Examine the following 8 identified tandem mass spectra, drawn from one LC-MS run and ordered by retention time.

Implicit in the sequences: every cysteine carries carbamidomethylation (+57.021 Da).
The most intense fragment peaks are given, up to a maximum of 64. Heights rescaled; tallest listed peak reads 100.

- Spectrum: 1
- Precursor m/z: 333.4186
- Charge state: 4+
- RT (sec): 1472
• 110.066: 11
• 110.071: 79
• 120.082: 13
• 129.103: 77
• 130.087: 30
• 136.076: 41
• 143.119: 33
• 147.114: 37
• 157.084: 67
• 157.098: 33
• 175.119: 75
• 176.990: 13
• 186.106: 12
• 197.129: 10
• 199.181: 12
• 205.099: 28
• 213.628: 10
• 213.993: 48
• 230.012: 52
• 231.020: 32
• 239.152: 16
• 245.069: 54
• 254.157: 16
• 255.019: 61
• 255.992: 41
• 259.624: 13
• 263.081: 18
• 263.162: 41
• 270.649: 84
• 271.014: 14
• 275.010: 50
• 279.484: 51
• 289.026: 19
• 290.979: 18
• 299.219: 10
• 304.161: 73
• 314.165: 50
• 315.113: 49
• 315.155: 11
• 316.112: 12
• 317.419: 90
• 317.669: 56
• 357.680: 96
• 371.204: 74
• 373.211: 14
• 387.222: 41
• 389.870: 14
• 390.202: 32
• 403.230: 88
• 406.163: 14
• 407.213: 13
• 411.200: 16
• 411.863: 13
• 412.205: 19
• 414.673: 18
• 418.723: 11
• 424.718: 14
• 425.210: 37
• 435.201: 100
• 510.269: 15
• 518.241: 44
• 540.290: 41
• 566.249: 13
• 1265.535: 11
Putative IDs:
* VRDM[Oxidation]VSSHVER [0.99]
Peak labels:
y1	175.119
y2	304.161
y3	403.230
y4	540.290
y4(2+)	270.649
y5(2+)	314.165
y6(2+)	357.680
y7(2+)	407.213
y10(3+)	411.200
b3	371.204
b3(2+)	186.106
b4	518.241
b4(2+)	259.624
b2-NH3	239.152
parent-CH4SO(4+)	317.419
H immonium	110.071
parent-CH4SO(4+) 13C	317.669

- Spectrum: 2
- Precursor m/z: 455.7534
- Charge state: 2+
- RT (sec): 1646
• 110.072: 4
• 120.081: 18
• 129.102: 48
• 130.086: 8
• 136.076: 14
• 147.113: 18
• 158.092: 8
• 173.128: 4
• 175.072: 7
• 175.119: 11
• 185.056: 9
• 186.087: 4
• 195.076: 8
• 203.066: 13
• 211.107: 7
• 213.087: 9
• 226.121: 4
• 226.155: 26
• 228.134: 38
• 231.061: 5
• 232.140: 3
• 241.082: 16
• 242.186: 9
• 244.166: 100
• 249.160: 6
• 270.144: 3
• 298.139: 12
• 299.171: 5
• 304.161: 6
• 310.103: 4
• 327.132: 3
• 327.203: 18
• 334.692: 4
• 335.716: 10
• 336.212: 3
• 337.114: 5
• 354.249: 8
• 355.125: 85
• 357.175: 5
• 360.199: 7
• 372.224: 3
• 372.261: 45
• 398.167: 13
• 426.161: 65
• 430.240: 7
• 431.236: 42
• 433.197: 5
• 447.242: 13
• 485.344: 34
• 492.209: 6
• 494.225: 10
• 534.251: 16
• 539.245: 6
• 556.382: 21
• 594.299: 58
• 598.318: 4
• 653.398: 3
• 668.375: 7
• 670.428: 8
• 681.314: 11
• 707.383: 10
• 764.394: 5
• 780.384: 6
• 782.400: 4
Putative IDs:
* [Gln->pyro-Glu]-QENALKPK [0.99]
Peak labels:
y1	147.113
y2	244.166
y3	372.261
y4	485.344
y5	556.382
y6	670.428
y6(2+)	335.716
b2	241.082
b3	355.125
b4	426.161
b5	539.245
b7	764.394
y1-H2O	129.102
y1-NH3	130.086
y2-H2O	226.155
y3-H2O	354.249
y6-NH3	653.398
y6-NH3(2+)	327.203
b3-H2O	337.114
a2	213.087
a3	327.132
a4	398.167
parent-NH3(2+)	447.242
internal NA-CO	158.092
internal NA	186.087
internal LK	242.186
internal NAL	299.171

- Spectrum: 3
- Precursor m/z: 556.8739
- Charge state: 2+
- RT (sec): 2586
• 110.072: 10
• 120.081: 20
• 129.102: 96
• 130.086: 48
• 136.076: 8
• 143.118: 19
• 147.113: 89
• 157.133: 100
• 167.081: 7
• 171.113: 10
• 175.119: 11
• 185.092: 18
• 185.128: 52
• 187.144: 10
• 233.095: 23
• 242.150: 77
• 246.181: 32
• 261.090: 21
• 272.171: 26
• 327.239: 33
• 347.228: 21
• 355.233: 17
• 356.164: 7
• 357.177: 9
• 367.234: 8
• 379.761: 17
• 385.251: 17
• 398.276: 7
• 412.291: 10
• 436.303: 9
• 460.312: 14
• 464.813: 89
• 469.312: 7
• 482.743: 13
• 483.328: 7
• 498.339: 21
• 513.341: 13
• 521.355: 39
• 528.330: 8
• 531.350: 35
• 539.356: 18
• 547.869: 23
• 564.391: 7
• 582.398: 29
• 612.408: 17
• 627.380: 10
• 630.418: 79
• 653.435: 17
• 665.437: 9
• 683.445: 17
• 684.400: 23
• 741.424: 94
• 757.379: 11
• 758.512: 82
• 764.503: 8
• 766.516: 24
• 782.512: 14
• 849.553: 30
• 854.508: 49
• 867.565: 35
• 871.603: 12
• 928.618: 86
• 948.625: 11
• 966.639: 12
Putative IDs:
* ALGLKVALTVK [0.99]
Peak labels:
y1	147.113
y2	246.181
y3	347.228
y4	460.312
y5	531.350
y6	630.418
y7	758.512
y7(2+)	379.761
y8	871.603
y8(2+)	436.303
y9	928.618
y9(2+)	464.813
y10(2+)	521.355
b2	185.128
b3	242.150
b4	355.233
b5	483.328
b6	582.398
b7	653.435
b8	766.516
b9	867.565
b10	966.639
y1-H2O	129.102
y1-NH3	130.086
y5-H2O	513.341
y6-H2O	612.408
b6-H2O	564.391
b9-H2O	849.553
b10-H2O	948.625
a2	157.133
a4	327.239
parent-H2O(2+)	547.869
internal LG-CO	143.118
internal LG	171.113
internal GLKV	398.276
internal LGLK	412.291

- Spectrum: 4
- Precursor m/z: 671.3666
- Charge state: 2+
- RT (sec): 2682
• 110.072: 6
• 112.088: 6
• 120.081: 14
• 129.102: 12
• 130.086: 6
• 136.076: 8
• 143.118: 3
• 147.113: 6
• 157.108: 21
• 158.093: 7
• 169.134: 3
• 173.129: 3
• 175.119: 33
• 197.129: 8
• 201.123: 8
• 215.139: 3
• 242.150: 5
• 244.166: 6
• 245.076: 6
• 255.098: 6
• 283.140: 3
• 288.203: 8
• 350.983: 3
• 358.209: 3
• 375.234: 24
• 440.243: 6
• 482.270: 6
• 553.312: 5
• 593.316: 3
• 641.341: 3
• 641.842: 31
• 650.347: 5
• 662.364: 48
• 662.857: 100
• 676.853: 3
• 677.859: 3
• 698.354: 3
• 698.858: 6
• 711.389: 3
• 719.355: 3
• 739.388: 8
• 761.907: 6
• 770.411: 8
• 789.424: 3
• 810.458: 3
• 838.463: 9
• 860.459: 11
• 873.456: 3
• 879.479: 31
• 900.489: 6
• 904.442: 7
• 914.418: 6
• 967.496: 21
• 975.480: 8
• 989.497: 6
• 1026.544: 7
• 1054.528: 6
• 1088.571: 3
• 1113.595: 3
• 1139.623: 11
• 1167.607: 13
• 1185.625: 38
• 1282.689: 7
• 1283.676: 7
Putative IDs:
* RPVQ[Deamidated]AWVESLR [0.99]
Peak labels:
y1	175.119
y2	288.203
y3	375.234
y6	789.424
y7	860.459
y8	989.497
y9	1088.571
y10	1185.625
y10(2+)	593.316
b4	482.270
b5	553.312
b6	739.388
b7	838.463
b8	967.496
b9	1054.528
b10	1167.607
y1-H2O	157.108
y1-NH3	158.093
y3-NH3	358.209
a6	711.389
a7	810.458
a10	1139.623
parent-H2O(2+)	662.364
parent-NH3(2+)	662.857
internal PV-CO	169.134
internal SL-CO	173.129
internal PV	197.129
internal SL	201.123
R-NH3 immonium	112.088

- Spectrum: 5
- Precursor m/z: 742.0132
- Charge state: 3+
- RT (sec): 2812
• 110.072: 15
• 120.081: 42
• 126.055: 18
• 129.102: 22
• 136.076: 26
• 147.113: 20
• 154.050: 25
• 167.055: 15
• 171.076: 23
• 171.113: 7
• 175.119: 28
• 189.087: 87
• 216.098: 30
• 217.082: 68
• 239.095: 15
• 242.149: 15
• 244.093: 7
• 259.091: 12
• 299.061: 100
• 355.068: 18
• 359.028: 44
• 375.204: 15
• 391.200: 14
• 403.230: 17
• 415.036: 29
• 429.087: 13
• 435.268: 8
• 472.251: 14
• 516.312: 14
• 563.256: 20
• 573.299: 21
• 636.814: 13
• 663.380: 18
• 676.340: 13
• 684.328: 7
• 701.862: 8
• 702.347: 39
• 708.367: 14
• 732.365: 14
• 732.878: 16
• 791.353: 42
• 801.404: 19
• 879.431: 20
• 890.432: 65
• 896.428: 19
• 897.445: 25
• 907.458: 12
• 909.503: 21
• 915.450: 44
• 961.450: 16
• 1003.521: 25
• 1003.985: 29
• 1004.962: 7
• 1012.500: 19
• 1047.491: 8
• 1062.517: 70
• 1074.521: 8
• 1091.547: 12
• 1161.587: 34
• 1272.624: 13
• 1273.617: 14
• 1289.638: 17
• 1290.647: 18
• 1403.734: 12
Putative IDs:
* SESQEEMLQVFNVETHTSK as its M+1 isotope [0.90]
Peak labels:
y1	147.113
y4	472.251
y5	573.299
y6	702.347
y7	801.404
y8	915.450
y9	1062.517
y10	1161.587
y11	1289.638
y12(2+)	701.862
y15(2+)	896.428
y17(2+)	1003.985
b2	217.082
y1-H2O	129.102
y6-H2O	684.328
y8-H2O	897.445
y11-NH3	1272.624
y11-NH3(2+)	636.814
a2	189.087
internal QVF	375.204
H immonium	110.072
F immonium	120.081
y11-NH3 13C	1273.617
y11 13C	1290.647

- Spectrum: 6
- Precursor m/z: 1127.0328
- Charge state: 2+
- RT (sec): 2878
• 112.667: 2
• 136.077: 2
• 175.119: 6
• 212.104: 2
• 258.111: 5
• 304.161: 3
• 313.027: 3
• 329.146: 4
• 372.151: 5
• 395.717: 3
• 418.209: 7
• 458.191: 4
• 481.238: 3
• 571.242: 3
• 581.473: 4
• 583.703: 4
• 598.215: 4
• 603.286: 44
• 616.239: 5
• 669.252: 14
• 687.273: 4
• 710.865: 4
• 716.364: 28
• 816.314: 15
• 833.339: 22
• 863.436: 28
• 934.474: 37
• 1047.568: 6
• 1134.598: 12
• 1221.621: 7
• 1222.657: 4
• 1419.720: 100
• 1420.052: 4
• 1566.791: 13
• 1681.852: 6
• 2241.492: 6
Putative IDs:
* AEQENNFPTSSIAFLGQNER as its M+1 isotope [0.90]
Peak labels:
y1	175.119
y2	304.161
y3	418.209
y5	603.286
y6	716.364
y7	863.436
y8	934.474
y9	1047.568
y10	1134.598
y11	1221.621
y13	1419.720
y14	1566.791
b3	329.146
b4	458.191
b7	833.339
b6-NH3	669.252
b7-NH3	816.314
internal EQ	258.111
internal QEN	372.151

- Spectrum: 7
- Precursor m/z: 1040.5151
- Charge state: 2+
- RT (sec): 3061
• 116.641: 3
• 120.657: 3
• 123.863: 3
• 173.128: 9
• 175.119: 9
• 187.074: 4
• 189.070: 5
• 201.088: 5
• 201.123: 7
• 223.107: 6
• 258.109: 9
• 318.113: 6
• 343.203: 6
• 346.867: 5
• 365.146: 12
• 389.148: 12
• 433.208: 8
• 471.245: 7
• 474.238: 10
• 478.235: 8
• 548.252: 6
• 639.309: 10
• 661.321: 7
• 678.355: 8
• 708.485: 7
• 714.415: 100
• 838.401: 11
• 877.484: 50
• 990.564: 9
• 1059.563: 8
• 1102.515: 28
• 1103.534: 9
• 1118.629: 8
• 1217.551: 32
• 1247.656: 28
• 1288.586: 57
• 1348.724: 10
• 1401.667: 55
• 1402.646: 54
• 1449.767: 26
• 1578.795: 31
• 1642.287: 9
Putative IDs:
* MGEAIETTQ[Deamidated]QLYPSLLER [0.95]
* MGEAIETTQQ[Deamidated]LYPSLLER [0.05]
These differ only in where the modification sits.
Peak labels, assuming the first:
y1	175.119
y6	714.415
y7	877.484
y8	990.564
y9	1118.629
y10	1247.656
y11	1348.724
y12	1449.767
y13	1578.795
b2	189.070
b3	318.113
b4	389.148
internal SL-CO	173.128
internal EA	201.088
internal SL	201.123
internal Q[Deamidated]Q	258.109

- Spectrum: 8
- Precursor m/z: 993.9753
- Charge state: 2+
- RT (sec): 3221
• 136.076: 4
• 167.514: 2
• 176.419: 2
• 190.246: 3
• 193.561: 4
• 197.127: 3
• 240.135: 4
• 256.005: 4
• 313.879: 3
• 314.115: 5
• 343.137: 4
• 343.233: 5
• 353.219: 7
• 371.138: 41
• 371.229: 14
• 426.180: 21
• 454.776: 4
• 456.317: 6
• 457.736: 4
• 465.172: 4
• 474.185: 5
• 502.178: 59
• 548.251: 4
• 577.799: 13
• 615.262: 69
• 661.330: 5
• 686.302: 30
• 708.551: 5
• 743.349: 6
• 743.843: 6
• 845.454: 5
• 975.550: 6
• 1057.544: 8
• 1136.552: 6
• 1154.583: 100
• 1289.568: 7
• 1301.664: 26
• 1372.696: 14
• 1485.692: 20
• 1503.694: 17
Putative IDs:
* [Gln->pyro-Glu]-QAMGMLAFPPDTHISPYK [0.90]
Peak labels:
y7	845.454
y9	1057.544
y10	1154.583
y10(2+)	577.799
y11	1301.664
y12	1372.696
b3	314.115
b4	371.138
b5	502.178
b6	615.262
b7	686.302
y10-H2O	1136.552
a5	474.185
internal PPDTH	548.251
internal PPDTHI	661.330
Y immonium	136.076

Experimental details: The sample was prepared from Homo sapiens. The protease here was trypsin. Which fragmentation method? HCD.